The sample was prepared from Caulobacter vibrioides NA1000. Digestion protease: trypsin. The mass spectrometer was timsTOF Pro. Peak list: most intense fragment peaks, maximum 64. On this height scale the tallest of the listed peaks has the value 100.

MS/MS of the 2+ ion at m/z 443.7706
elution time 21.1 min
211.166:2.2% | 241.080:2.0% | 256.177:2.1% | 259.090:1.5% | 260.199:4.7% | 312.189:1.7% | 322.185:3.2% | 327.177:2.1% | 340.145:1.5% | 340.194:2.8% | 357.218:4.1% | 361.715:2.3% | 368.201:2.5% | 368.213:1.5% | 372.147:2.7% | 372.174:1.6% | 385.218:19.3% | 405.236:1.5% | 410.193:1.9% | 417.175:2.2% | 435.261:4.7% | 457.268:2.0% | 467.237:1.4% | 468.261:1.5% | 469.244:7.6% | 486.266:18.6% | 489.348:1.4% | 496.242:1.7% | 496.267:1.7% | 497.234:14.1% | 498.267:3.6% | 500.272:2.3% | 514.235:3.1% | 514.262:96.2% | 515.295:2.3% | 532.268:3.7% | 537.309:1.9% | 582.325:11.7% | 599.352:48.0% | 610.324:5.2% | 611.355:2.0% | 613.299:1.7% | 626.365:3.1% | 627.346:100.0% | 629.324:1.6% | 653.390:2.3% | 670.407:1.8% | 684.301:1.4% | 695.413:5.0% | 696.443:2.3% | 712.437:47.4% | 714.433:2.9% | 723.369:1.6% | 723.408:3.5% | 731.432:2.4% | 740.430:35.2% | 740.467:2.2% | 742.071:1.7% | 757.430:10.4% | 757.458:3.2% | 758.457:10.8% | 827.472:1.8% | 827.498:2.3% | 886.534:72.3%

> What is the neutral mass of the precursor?
Multiplying (m/z − 1.00728) by 2 gives a neutral mass of 885.527 Da.

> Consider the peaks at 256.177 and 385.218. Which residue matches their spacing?
Subtraction gives 129.041, which matches the residue mass of glutamate (E) (129.043).

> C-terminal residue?
Lysine, K.

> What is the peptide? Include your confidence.
RVEELLK (strong)

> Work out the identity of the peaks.
| m/z | ion |
|---|---|
| 260.199 | y2 |
| 256.177 | b2 |
| 385.218 | b3 |
| 514.262 | b4 |
| 627.346 | b5 |
| 740.430 | b6 |
| 497.234 | b4-NH3 |
| 610.324 | b5-NH3 |
| 723.408 | b6-NH3 |
| 361.715 | b6-H2O^2 |
| 486.266 | a4 |
| 599.352 | a5 |
| 712.437 | a6 |
| 435.261 | precursor-NH3^2 |
| 886.534 | precursor |
| 241.080 | int EE-H2O |
| 259.090 | int EE |
| 372.174 | int EEL |